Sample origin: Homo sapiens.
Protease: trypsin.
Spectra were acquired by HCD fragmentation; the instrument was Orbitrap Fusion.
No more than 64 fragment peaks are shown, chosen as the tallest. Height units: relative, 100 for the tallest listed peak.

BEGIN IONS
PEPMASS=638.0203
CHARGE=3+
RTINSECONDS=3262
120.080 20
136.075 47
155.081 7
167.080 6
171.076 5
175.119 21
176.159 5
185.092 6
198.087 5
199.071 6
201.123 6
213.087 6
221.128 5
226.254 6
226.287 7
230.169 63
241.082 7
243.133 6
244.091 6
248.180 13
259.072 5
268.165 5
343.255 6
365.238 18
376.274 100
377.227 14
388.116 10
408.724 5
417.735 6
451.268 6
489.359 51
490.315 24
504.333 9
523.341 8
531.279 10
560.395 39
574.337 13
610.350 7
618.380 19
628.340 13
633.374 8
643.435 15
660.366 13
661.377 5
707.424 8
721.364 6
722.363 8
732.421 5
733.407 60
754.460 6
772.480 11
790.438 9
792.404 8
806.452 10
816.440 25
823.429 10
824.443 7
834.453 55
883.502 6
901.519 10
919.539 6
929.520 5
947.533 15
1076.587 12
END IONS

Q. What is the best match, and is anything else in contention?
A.
#1 [+229.1629]-FLQDTIEEM[+15.9949]ALK[+229.1629] (almost certain)

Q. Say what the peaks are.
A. 120.080 (F immonium), 230.169 (cleaved tag), 243.133 (internal-IE), 244.091 (internal-QD), 376.274 (y(1)), 489.359 (y(2)), 560.395 (y(3)), 618.380 (b(3)), 643.435 (y(4)-CH4SO), 707.424 (y(4)), 733.407 (b(4)), 816.440 (b(5)-H2O), 834.453 (b(5)), 901.519 (y(6)-CH4SO), 919.539 (a(6)), 929.520 (b(6)-H2O), 947.533 (b(6)), 1076.587 (b(7))

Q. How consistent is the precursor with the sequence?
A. The calculated m/z comes out at 638.0216, for an error of -2.0 ppm.

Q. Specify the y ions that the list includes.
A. y1, y2, y3 and y4.